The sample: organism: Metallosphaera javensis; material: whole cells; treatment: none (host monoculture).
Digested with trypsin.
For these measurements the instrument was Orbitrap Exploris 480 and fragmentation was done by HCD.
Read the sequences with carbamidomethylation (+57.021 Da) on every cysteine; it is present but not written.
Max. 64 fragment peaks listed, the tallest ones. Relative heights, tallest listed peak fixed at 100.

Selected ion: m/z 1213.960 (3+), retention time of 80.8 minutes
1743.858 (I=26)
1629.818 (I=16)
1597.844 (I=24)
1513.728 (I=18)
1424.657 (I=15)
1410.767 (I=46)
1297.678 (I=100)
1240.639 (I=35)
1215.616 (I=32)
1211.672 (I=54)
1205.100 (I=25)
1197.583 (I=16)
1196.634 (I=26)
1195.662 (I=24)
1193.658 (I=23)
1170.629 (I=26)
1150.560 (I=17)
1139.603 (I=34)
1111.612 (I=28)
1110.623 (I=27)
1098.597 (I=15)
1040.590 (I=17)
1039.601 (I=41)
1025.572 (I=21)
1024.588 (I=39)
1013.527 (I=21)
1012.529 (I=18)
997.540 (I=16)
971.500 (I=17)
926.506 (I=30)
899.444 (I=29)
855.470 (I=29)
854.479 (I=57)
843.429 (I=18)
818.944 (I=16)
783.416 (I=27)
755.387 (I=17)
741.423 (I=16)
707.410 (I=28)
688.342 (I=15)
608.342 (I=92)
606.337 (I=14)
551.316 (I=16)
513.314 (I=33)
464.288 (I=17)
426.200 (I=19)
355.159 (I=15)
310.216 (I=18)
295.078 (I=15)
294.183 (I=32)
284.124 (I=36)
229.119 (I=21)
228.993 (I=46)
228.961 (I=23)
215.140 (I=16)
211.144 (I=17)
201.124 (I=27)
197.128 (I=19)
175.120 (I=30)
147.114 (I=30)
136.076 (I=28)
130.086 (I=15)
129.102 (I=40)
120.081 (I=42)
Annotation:
mz,ion
147.11,y1 +K
294.18,y2 +F
464.29,y4 +GI
551.32,y5 +S
608.34,y6 +G
707.41,y7 +V
854.48,y8 +F
1024.59,y10 +GI
1139.60,y11 +D
1240.64,y12 +T
1297.68,y13 +G
1410.77,y14 +L
1743.86,y16 +M[Oxidation]W
211.14,b2 +LP
310.22,b3 +V
741.42,b7
926.51,b10 +AGG
1039.60,b11 +I
1110.62,b12 +A
1211.67,b13 +T
129.10,y1-H2O
130.09,y1-NH3
1193.66,b13-H2O
197.13,PV internal
284.12,PAD internal
295.08,M[Oxidation]M[Oxidation] internal
355.16,PADA internal
426.20,PADAA internal
120.08,imm(F)
Candidate sequences:
  LPVVNFAAGGIATPADAALM[Oxidation]M[Oxidation]WLGTDGIFVGSGIFK, probability 0.99
Elemental formula: C168H259N39O47S2
Calculated monoisotopic mass: 3638.8517 Da
Order not shown by the fragments: L1-P2, V4-A7, A8-G10, P14-M20, M21-W22, G27-I28, G33-I34